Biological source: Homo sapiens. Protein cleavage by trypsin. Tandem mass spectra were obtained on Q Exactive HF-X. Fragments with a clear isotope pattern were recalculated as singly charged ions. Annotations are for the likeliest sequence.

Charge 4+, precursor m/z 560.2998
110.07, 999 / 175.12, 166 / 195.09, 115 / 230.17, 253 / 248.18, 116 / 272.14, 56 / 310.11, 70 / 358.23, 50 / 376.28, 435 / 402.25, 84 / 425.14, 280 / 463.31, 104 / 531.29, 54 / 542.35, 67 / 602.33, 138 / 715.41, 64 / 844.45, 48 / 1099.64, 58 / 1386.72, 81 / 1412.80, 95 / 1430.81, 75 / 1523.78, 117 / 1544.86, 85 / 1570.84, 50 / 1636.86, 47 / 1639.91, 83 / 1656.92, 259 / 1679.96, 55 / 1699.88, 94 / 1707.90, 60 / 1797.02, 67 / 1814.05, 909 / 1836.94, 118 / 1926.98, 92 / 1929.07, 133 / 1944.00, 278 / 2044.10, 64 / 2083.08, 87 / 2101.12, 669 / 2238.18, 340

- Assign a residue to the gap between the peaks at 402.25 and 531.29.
  Taking the difference yields 129.04, in agreement with glutamate (E), residue mass 129.04.

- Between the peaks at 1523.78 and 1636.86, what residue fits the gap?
  The difference is 113.08, which corresponds to leucine or isoleucine (L/I), residue mass 113.08.

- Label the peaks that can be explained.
  175.12 y_1, 402.25 y_3, 531.29 y_4, 602.33 y_5, 715.41 y_6, 844.45 y_7, 1430.81 y_10, 1544.86 y_11, 1814.05 y_13, 1929.07 y_14, 2044.10 y_15, 2101.12 y_16, 195.09 b_2, 310.11 b_3, 425.14 b_4, 1523.78 b_11, 1636.86 b_12, 1707.90 b_13, 1836.94 b_14, 272.14 y_2-17, 1412.80 y_10-18, 1797.02 y_13-17, 2238.18 p, 110.07 imm(H), 230.17 intact tag

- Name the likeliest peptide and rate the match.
  1) HGDDLRNTK[+229.1629]QEIAEINR | 99%

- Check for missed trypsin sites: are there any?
  2, namely after R6 and K9.

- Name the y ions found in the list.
  y1, y3, y4, y5, y6, y7, y10, y11, y13, y14, y15 and y16.

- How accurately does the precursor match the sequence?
  Calc. m/z 560.3002, error -0.6 ppm.

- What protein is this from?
  Keratin, type II cytoskeletal 6A (KRT6A, P02538), residues 370 to 386 (other genes whose proteins hold it: 2).